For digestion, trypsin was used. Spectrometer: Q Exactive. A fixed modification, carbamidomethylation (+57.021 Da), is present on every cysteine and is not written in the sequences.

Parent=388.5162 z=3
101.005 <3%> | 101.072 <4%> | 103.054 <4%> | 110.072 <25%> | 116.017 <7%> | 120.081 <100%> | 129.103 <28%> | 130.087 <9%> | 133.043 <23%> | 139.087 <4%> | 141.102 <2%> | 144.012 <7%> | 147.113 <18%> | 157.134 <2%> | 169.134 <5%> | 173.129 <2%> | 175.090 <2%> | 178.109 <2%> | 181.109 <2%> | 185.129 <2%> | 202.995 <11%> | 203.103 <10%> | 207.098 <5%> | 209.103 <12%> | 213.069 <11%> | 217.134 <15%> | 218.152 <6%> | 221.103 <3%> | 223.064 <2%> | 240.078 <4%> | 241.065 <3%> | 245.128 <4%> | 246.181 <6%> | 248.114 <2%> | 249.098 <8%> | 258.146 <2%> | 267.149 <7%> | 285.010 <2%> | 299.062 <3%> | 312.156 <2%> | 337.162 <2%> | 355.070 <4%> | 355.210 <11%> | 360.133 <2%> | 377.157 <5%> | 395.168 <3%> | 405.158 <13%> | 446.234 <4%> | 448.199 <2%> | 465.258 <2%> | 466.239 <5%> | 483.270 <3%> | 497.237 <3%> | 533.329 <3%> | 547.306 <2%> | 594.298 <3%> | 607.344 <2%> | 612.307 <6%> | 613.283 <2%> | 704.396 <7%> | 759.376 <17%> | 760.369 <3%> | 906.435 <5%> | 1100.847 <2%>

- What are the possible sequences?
  CPFFEQHAK, secure

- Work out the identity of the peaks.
  - 101.072: imm. Q
- 110.072: imm. H
- 120.081: imm. F
- 129.103: y1-H2O
- 130.087: y1-NH3
- 133.043: a1
- 147.113: y1
- 178.109: y3++
- 181.109: int HA-CO
- 209.103: int HA
- 217.134: int PF-CO
- 218.152: y2
- 240.078: b2-H2O
- 245.128: int PF
- 337.162: int QHA
- 355.210: y3
- 377.157: a3
- 395.168: int EQH
- 405.158: b3
- 465.258: y4-H2O
- 466.239: y4-NH3
- 483.270: y4
- 594.298: y5-H2O
- 612.307: y5
- 759.376: y6
- 906.435: y7